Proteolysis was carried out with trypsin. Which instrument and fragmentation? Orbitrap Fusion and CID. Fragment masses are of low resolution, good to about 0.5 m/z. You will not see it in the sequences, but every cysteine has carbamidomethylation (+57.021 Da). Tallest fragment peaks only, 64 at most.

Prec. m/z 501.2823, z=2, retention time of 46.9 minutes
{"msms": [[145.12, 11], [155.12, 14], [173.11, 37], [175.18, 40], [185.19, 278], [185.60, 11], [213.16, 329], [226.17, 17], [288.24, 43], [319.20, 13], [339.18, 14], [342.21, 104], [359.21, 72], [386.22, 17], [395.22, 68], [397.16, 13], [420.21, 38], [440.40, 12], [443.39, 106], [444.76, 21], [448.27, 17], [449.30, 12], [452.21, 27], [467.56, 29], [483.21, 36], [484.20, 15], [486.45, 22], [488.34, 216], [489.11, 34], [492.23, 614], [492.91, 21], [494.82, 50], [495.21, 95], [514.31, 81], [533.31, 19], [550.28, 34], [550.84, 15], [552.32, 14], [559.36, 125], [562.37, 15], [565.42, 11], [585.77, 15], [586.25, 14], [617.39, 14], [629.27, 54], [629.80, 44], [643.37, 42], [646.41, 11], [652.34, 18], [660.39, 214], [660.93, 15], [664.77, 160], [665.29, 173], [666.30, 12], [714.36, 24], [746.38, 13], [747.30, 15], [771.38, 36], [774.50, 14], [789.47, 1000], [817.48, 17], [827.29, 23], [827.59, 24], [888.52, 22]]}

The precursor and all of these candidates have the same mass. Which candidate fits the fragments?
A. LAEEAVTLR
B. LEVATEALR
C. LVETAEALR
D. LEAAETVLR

C, which is LVETAEALR.

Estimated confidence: secure, 99%
Peak labels:
y1 175.18
a2 185.19
b2 213.16
y2 288.24
b3 342.21
y3 359.21
y7++ 395.22
b4 443.39
y8++ 444.76
y4 488.34
prec-H2O++ 492.23
b5 514.31
y5 559.36
y6 660.39
b7 714.36
y7-H2O 771.38
y7 789.47
b8 827.59
y8 888.52